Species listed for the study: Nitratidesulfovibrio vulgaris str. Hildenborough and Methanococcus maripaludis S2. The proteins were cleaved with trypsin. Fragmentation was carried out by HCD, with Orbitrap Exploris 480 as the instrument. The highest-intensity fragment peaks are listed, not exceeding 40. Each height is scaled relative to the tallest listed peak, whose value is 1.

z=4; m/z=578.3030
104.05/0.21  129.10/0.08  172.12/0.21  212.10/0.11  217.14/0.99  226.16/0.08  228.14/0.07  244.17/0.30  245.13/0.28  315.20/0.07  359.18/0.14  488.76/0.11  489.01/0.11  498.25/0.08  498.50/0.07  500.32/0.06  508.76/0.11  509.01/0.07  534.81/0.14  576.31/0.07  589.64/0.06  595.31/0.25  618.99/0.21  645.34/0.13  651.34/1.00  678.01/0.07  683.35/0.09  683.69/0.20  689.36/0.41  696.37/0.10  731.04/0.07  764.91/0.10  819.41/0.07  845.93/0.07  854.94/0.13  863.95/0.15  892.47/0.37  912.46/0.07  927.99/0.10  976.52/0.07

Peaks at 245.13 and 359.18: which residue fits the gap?
The distance between the peaks is 114.05, which fits the residue mass of asparagine (N), 114.04.

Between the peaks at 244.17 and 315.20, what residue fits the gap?
Here the gap is 71.03, a match for alanine (A) with its residue mass of 71.04.

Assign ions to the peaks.
104.05,immonium M
129.10,y1-18
212.10,NP internal
217.14,a2
226.16,y2-18
228.14,IN internal
244.17,y2
245.13,b2
315.20,y3
359.18,b3
488.76,y19^4
489.01,y19^4 M+1
500.32,y5
534.81,y10^2
576.31,y16^3
595.31,y17^3
618.99,y18^3
651.34,y19^3
689.36,y20^3
696.37,y13^2
764.91,y14^2
863.95,y16^2
892.47,y17^2
927.99,y18^2
976.52,y19^2

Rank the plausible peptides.
MINPAGPTHGHEIRPSDGKAPK
Confidence in the match: 99%